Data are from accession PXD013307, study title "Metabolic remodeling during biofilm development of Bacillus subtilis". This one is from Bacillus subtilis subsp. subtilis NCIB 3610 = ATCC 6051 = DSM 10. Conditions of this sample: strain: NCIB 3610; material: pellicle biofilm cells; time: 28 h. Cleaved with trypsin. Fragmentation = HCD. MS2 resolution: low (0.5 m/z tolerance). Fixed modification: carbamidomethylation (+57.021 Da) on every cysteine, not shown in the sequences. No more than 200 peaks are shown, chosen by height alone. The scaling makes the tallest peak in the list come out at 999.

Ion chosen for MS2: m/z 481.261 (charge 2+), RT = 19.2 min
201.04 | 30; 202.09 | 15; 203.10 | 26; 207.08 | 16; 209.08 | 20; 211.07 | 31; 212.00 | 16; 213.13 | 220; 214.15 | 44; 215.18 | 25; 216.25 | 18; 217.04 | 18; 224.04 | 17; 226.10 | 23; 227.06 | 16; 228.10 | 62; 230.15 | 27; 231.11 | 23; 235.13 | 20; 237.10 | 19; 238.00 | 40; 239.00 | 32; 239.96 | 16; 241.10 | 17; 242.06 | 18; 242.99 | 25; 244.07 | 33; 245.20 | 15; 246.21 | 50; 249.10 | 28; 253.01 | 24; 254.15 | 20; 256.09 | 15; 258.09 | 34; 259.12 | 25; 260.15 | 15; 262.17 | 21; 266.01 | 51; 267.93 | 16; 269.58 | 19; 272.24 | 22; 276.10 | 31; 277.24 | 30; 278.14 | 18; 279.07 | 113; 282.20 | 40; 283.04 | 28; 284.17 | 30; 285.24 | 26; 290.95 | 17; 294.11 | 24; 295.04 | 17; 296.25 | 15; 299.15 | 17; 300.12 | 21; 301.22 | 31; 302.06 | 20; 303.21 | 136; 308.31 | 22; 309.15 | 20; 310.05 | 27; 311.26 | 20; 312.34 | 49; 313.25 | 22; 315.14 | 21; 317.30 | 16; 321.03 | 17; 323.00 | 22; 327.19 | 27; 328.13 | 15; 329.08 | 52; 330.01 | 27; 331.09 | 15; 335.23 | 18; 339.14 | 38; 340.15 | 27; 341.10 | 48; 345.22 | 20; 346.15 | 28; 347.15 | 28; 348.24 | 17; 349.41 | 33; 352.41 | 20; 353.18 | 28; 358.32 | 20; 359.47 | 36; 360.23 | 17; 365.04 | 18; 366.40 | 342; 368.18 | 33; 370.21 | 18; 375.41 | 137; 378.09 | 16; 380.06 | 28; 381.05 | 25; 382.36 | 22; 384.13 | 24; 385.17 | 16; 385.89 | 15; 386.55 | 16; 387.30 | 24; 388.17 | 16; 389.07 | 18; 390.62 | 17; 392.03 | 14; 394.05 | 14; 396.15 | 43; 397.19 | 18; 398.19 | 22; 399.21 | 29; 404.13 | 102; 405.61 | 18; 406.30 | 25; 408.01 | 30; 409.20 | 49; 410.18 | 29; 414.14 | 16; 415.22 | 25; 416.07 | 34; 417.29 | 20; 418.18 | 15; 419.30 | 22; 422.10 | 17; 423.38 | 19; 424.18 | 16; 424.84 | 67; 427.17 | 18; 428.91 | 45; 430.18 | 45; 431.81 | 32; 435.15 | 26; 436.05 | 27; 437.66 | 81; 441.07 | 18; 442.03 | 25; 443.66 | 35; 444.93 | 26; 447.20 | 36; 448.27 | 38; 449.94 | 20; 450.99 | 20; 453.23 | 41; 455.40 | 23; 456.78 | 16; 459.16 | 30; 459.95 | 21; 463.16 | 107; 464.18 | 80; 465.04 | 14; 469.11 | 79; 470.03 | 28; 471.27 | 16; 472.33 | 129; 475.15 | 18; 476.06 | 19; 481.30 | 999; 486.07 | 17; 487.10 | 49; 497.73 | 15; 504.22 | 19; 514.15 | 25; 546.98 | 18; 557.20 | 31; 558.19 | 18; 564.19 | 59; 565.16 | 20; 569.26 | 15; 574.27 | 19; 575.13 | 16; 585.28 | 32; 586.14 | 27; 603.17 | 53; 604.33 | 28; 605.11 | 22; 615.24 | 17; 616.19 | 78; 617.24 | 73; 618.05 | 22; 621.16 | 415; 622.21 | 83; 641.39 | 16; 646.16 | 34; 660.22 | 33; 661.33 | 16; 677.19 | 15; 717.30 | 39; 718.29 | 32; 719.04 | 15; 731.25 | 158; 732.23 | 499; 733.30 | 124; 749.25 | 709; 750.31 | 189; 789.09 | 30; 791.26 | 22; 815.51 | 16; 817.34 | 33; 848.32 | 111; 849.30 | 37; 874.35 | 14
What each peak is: 303.21 y3 | 404.13 y4 | 564.19 y5 | 621.16 y6 | 749.25 y7 | 375.41 y7^2 | 848.32 y8 | 424.84 y8^2 | 213.13 b2 | 341.10 b3 | 398.19 b4 | 228.10 y2-H2O | 731.25 y7-H2O | 732.23 y7-NH3 | 472.33 prec-H2O^2 | 565.16 y5+i | 622.21 y6+i | 733.30 y7-NH3+i | 750.31 y7+i | 849.30 y8+i
Match: LVQGCTGVK (prob. 99%)
Chemical formula: C40H72N12O13S; Theoretical neutral mass: 960.5063 Da; Bond coverage: 6 of 8; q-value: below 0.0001; From protein: DNA polymerase III PolC-type (polC, P13267); Protein positions: 1029-1037; Taxon: Bacillus subtilis; Measured neutral mass: 960.507 Da